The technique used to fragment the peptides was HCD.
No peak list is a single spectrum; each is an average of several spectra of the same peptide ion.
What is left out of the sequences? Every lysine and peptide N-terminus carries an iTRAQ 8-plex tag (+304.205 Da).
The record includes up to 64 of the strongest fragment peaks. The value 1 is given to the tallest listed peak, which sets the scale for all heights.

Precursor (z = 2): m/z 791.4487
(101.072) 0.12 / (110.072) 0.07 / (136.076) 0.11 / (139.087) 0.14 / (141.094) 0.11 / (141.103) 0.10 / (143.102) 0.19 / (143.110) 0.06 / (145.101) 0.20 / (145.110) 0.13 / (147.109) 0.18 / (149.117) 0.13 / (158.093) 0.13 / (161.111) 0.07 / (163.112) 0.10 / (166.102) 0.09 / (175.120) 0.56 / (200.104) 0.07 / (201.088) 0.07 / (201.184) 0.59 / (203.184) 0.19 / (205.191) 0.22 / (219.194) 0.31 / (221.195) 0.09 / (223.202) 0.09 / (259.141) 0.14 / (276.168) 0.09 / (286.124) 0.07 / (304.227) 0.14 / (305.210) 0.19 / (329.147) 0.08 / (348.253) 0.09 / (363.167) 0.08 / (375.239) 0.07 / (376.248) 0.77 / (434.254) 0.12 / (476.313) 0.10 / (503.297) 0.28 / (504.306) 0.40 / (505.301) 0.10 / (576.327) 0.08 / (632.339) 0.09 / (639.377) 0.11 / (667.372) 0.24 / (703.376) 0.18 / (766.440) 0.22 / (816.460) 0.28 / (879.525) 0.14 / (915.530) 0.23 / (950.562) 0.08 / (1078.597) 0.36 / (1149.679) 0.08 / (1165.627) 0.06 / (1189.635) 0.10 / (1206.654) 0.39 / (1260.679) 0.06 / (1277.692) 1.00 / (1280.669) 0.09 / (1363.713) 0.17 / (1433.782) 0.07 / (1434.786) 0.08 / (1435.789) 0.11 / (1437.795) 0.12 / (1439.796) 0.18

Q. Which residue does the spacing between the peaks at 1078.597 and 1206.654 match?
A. A residue mass of 128.059, that of glutamine (Q), matches the observed gap of 128.057.

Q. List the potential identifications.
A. AQYVLAEQVTR (0.99)

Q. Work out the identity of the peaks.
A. {"immonium Q": 101.072, "immonium Y": 136.076, "y1-17": 158.093, "y1": 175.120, "int AE": 201.088, "y2-17": 259.141, "y2": 276.168, "whole tag": 305.210, "int AEQ": 329.147, "a1": 348.253, "y3": 375.239, "b1": 376.248, "a2": 476.313, "y4": 503.297, "b2": 504.306, "b2 M+1": 505.301, "y5": 632.339, "a3": 639.377, "b3": 667.372, "y6": 703.376, "b4": 766.440, "y7": 816.460, "b5": 879.525, "y8": 915.530, "b6": 950.562, "y9": 1078.597, "y10": 1206.654}